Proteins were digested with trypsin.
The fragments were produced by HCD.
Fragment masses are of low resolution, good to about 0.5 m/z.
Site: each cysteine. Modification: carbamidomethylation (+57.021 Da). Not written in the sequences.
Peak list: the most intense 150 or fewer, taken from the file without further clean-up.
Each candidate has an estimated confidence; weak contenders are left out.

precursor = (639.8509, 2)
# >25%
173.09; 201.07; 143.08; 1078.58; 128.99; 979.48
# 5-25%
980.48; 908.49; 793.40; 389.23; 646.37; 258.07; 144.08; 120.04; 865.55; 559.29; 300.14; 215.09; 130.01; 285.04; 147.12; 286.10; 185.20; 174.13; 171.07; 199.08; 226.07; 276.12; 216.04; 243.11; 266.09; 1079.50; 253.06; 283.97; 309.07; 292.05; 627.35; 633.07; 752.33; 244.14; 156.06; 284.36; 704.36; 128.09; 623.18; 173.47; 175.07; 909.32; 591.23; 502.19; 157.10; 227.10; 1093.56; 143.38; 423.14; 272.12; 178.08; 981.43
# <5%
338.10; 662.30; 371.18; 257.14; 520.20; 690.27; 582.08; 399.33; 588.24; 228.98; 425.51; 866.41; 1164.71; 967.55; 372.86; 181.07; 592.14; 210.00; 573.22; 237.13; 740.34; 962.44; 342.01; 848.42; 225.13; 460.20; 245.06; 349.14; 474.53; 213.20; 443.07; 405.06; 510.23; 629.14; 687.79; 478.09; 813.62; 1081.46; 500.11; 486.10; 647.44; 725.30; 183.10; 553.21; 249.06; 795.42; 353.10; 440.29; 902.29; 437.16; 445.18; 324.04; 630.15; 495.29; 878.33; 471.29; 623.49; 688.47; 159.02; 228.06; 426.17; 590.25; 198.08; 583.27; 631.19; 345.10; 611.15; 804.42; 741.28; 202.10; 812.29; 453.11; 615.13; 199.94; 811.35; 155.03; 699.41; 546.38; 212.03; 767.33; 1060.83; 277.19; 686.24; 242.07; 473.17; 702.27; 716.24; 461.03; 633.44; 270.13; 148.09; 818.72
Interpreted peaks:
- 147.12: y1
- 276.12: y2
- 389.23: y3
- 559.29: y5
- 646.37: y6
- 793.40: y7
- 908.49: y8
- 979.48: y9
- 1078.58: y10
- 201.07: b2
- 300.14: b3
- 128.99: y1-H2O
- 258.07: y2-H2O
- 962.44: y9-NH3
- 183.10: b2-H2O
- 173.09: a2
- 120.04: imm F
- 647.44: y6 isotope
- 909.32: y8 isotope
- 980.48: y9 isotope
- 1079.50: y10 isotope
Interpretation: TVVADFSGLLEK [0.99]
PTMs: none; Elemental formula: C58H95N13O19; Precursor mass error: +0.4 ppm; Matched intensity: 39%; Backbone bonds with an ion: 9 of 11; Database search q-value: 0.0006; Precursor neutral mass: 1277.687 Da; Order not shown by the fragments: T1-V2, G8-L9